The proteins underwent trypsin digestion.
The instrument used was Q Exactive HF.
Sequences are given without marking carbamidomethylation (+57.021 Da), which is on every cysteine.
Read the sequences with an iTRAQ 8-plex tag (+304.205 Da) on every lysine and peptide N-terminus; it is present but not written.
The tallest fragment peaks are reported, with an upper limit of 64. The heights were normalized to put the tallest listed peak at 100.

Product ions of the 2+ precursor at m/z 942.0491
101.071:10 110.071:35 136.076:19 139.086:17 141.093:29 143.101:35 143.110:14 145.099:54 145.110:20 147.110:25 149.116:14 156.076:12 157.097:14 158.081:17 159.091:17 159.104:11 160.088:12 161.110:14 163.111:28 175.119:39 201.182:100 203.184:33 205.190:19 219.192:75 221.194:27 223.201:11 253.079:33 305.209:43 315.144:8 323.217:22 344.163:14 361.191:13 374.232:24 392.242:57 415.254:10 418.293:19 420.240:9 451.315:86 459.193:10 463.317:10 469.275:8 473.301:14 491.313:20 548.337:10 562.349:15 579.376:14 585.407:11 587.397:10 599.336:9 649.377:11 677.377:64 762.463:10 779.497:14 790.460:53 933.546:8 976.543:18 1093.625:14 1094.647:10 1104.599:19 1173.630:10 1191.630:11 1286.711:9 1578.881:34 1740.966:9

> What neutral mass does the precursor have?
That works out to 1882.084 Da: (m/z − 1.00728) × 2.

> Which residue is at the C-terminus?
K, that is, lysine.

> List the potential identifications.
SVGEIWQSIQK
P(correct): 99%
Not ruled out: -

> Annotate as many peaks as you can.
m/z 451.315: y1
m/z 677.377: b4
m/z 392.242: b1
m/z 790.460: b5
m/z 491.313: b2
m/z 1104.599: b7
m/z 976.543: b6
m/z 159.091: immonium W
m/z 562.349: y2-NH3
m/z 779.497: y4
m/z 579.376: y2
m/z 473.301: b2-H2O
m/z 1093.625: y6
m/z 1191.630: b8
m/z 649.377: a4
m/z 548.337: b3
m/z 463.317: a2
m/z 101.071: immonium Q
m/z 1173.630: b8-H2O
m/z 762.463: y4-NH3
m/z 1286.711: b9-H2O

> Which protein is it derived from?
Protein MEMO1 (C7M84_005908, A0A3R7M9A9), residues 201 to 211.

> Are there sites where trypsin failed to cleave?
No.

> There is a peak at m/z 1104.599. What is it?
m/z 1104.599 is identified as b7, representing the first 7 residues (SVGEIWQ), charge 1+.